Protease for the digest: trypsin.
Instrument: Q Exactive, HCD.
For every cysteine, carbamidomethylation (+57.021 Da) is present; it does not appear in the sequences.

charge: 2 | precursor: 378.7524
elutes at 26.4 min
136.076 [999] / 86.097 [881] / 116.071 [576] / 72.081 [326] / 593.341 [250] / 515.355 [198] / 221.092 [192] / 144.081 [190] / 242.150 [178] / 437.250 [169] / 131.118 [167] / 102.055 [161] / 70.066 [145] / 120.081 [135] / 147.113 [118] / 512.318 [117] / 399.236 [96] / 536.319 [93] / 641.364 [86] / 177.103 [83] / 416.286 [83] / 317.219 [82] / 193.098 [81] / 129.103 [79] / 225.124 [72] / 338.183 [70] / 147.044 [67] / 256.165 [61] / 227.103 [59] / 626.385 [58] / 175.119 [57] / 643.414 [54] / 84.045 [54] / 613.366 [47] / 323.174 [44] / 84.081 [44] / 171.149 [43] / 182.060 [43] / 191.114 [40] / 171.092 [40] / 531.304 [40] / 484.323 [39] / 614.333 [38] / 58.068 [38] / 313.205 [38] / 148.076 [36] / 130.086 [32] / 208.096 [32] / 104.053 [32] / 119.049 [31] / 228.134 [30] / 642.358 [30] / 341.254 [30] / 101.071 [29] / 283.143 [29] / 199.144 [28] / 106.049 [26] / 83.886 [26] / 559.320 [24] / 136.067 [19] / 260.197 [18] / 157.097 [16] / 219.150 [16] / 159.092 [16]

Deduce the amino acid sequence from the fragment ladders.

The precursor at m/z 378.7524, charge 2+, has a neutral mass of 755.490 Da.

The y-ion series, read from the C-terminus, with a start of 19.018 (water plus a proton):
y1 147.113: +128.095 = K
y2 260.197: +113.084 = L/I
y3 317.219: +57.022 = G
y4 416.286: +99.067 = V
y5 515.355: +99.069 = V
y6 643.414: +128.059 = Q
Taking the last y ion from MH+ leaves 113.08 = L/I

Matched to LQVVGIK, 755.491 Da calc. Telling L from I takes more than these masses.

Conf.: 99%
Fragment annotation: immonium V (72.081) | immonium Q-NH3 (84.045) | immonium K-NH3 (84.081) | immonium L/I (86.097) | immonium Q (101.071) | y1-H2O (129.103) | y1-NH3 (130.086) | y1 (147.113) | b2-NH3 (225.124) | b2 (242.150) | VVG internal (256.165) | y2 (260.197) | y3 (317.219) | y4 (416.286) | y5 (515.355) | y6-NH3 (626.385) | y6 (643.414)